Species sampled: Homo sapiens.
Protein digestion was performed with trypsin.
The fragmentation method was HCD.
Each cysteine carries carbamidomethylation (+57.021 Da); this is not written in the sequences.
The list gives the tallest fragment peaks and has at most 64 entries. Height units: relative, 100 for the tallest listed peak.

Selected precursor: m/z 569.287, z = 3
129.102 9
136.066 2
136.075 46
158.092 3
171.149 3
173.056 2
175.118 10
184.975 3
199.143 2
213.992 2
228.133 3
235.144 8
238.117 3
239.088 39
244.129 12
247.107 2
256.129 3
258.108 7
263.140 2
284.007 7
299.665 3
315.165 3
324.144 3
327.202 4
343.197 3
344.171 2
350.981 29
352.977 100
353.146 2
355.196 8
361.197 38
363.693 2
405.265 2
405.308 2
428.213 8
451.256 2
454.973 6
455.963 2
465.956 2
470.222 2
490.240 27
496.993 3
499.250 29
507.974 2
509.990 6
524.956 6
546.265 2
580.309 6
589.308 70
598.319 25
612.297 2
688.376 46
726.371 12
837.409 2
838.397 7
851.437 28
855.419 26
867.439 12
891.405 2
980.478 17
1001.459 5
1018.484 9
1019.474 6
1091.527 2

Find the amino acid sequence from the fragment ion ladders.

Neutral precursor mass: 1704.839 Da, from m/z 569.287 at charge 3+.

y ions in order from the C-terminus, measured from water plus a proton (19.018):
y1 175.118: +156.100 = R
y2 361.197: +186.079 = W
y3 490.240: +129.043 = E
y4 589.308: +99.068 = V
y5 688.376: +99.068 = V
y6 851.437: +163.061 = Y
y7 980.478: +129.041 = E
Intact peptide (MH+) less the final y ion: 725.37 = a gap that this step does not resolve

b ladder (N-terminus first), start = proton (1.007):
b2 244.129: +243.122 = possibly D + K, or R + S (order not shown)
b4 428.213: +184.084 = possibly P + S (order not shown)
b5 499.250: +71.037 = A
b6 598.319: +99.069 = V
b7 726.371: +128.052 = Q
b8 855.419: +129.048 = E
b9 1018.484: +163.065 = Y

Sequence with mass gaps: <gap 243.122><gap 184.084>AVQEYVVEWR.

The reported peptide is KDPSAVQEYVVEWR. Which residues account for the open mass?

KD weighs 243.122, for the gap of 243.122.
PS weighs 184.085, for the gap of 184.084.
The whole peptide comes to 1704.847 Da, against 1704.839 measured.

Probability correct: 99%
Marked peaks:
  175.12 y1 +R
  361.20 y2 +W
  490.24 y3 +E
  589.31 y4 +V
  688.38 y5 +V
  851.44 y6 +Y
  980.48 y7 +E
  244.13 b2 +KD
  428.21 b4 +PS
  499.25 b5 +A
  598.32 b6 +V
  299.67 b6(2+)
  726.37 b7 +Q
  363.69 b7(2+)
  855.42 b8 +E
  1018.48 b9 +Y
  158.09 y1-17
  344.17 y2-17
  546.27 y8-17(2+)
  580.31 b6-18
  837.41 b8-18
  838.40 b8-17
  1001.46 b9-17
  171.15 VV-28 internal
  199.14 VV internal
  228.13 VQ internal
  235.14 YV-28 internal
  238.12 PSA-18 internal
  256.13 PSA internal
  258.11 QE internal
  263.14 YV internal
  355.20 PSAV internal
  612.30 PSAVQE internal
  136.08 immonium Y